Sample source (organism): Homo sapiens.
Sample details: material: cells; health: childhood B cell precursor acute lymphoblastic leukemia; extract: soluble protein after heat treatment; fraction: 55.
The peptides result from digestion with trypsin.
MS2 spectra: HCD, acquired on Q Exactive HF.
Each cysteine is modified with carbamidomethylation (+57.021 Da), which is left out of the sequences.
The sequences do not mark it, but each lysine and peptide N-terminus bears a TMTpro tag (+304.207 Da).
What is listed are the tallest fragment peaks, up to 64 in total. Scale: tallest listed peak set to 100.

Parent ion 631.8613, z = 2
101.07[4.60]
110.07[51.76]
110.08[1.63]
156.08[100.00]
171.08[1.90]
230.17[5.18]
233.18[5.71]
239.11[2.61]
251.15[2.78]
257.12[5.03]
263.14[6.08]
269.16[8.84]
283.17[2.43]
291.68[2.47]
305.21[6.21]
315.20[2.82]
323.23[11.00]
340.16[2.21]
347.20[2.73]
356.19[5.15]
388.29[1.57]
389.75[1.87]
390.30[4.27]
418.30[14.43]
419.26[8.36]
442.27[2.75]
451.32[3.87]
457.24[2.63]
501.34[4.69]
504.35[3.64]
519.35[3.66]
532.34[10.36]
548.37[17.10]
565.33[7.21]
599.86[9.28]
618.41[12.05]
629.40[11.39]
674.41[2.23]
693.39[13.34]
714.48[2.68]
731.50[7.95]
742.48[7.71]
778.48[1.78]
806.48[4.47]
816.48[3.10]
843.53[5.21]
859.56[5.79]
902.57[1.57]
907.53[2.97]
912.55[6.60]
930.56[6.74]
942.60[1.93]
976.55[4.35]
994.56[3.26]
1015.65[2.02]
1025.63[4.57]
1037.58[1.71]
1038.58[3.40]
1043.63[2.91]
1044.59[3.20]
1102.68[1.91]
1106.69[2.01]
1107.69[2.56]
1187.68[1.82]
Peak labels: 156.08 = y1, 269.16 = y2, 356.19 = y3, 457.24 = y4, 418.30 = b1, 565.33 = b2, 693.39 = b3, 806.48 = b4, 907.53 = b5, 994.56 = b6, 251.15 = y2-18, 501.34 = b2-64, 629.40 = b3-64, 742.48 = b4-64, 843.53 = b5-64, 930.56 = b6-64, 976.55 = b6-18, 390.30 = a1, 778.48 = a4, 599.86 = prec-64(2+), 101.07 = imm Q, 110.07 = imm H, 305.21 = whole tag
Peptide: LM(ox)QITSLH
Confidence: 0.99
Modifications: oxidation on M2
Monoisotopic mass: 1261.7025 Da
Precursor error: +4.4 ppm
Explained intensity: 62%
Backbone bonds with an ion: 7 of 7
Protein: GMP synthase [glutamine-hydrolyzing] (GMPS, P49915)
Residues: 498-505
Protein's organism: Homo sapiens
Neutral mass: 1261.708 Da
Residues the ladder does not order: none